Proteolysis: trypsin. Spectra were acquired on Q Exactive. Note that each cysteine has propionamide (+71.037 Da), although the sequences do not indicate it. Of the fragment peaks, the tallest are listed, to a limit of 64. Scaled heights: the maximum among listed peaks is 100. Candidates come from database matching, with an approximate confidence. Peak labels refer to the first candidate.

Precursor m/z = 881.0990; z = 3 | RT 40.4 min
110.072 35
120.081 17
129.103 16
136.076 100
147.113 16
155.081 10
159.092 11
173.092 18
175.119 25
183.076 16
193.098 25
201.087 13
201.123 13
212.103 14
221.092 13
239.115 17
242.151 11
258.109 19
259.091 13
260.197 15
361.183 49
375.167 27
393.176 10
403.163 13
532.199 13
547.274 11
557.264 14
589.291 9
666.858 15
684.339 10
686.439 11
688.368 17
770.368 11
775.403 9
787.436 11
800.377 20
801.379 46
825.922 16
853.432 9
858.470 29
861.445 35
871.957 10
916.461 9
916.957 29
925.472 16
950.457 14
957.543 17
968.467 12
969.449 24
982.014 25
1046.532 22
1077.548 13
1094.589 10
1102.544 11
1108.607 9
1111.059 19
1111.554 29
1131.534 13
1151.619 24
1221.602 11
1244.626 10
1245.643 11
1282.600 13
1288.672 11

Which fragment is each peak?
175.119: y1+, 361.183: y3+, 589.291: y5+, 688.368: y6+, 787.436: y7+, 858.470: y8+, 957.543: y9+, 1094.589: y10+, 1151.619: y11+, 1288.672: y12+, 775.403: y14++, 825.922: y15++, 861.445: y16++, 925.472: y17++, 982.014: y18++, 1046.532: y19++, 1111.059: y20++, 201.087: b2+, 258.109: b3+, 916.461: y17-H2O++, 916.957: y17-NH3++, 1102.544: y20-NH3++, 183.076: b2-H2O+, 403.163: b4-H2O+, 532.199: b5-H2O+, 968.467: b18-H2O++, 173.092: a2+, 193.098: internal GY-CO, 221.092: internal GY, 242.151: internal LQ, 259.091: internal EE, 110.072: immonium H, 120.081: immonium F, 136.076: immonium Y, 1111.554: y20++ isotope

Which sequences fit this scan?
#1 EAGYEELQATFNHGHVAVVLDGER: 0.99

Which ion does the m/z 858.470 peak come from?
At m/z 858.470: y8+, corresponding to the last 8 residues (AVVLDGER), charge 1+.